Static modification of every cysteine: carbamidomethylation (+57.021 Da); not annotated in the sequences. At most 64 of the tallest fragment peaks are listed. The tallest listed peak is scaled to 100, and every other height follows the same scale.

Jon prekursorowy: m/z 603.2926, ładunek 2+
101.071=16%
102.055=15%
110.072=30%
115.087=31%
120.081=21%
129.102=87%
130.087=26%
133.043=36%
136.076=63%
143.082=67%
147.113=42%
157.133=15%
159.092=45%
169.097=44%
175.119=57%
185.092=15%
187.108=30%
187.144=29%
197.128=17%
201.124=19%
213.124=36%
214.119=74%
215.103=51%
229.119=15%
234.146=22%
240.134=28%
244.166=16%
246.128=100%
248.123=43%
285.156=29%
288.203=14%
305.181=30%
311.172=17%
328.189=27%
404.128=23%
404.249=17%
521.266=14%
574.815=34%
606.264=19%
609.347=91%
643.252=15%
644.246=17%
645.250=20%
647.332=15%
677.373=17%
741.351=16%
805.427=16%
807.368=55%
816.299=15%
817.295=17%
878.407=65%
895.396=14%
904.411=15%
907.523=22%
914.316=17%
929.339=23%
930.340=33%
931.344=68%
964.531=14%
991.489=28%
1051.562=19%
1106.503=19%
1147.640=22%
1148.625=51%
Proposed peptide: VDLACQDVASK
How sure: firm, 99%
Modifications: only the fixed ones | Molecular formula: C49H84N14O19S | Intensity explained: 28% | Bonds covered: 9 of 10 | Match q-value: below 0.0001 | Protein match: Interferon-induced protein 44-like (DPMN_125157, A0A9D4GUS7) | Position in protein: 218-228 | Neutral mass: 1204.571 Da
Peak labels:
101.071 imm. Q
129.102 y1-H2O
130.087 y1-NH3
133.043 imm. C(cam)
147.113 y1
187.108 a2
215.103 b2
234.146 y2
305.181 y3
328.189 b3
404.249 y4
647.332 y6
807.368 y7
878.407 y8
991.489 y9
1106.503 y10

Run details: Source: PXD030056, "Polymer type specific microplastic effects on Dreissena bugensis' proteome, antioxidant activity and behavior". Material from Dreissena rostriformis bugensis was analysed. Sample details: material: digestive gland. Enzyme used for proteolysis: trypsin. Acquisition was done on Q Exactive HF-X.